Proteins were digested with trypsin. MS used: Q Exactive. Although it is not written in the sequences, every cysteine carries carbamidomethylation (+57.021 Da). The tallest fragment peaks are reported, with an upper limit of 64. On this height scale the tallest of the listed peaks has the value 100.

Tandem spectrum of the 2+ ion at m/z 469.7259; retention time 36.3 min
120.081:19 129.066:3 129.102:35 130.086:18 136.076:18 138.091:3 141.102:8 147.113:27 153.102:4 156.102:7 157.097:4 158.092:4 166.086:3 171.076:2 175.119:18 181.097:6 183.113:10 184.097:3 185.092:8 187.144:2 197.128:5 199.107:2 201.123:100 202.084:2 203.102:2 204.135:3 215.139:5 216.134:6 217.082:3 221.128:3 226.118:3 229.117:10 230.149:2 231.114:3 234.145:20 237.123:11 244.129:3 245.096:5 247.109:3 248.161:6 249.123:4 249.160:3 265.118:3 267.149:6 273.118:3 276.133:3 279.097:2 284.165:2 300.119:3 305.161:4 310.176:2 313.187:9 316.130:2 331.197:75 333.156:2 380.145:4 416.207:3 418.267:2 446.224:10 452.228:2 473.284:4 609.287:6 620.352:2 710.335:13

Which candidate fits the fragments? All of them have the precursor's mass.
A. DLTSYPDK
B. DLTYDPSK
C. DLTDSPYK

Result: B, DLTYDPSK. Matched fragment ions of the b and y series: 4 for A, 7 for B and 5 for C.

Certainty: 99%
Peak identities: 129.102 y1-H2O; 130.086 y1-NH3; 136.076 imm. Y; 147.113 y1; 157.097 int. PS-CO; 185.092 int. PS; 187.144 int. LT-CO; 197.128 int. LT-H2O; 201.123 a2; 215.139 int. LT; 216.134 y2-H2O; 229.117 b2; 234.145 y2; 237.123 int. TY-CO; 247.109 int. TY-H2O; 265.118 int. TY; 279.097 int. YD; 300.119 int. DPS; 313.187 y3-H2O; 331.197 y3; 380.145 int. TYD; 446.224 y4; 609.287 y5; 710.335 y6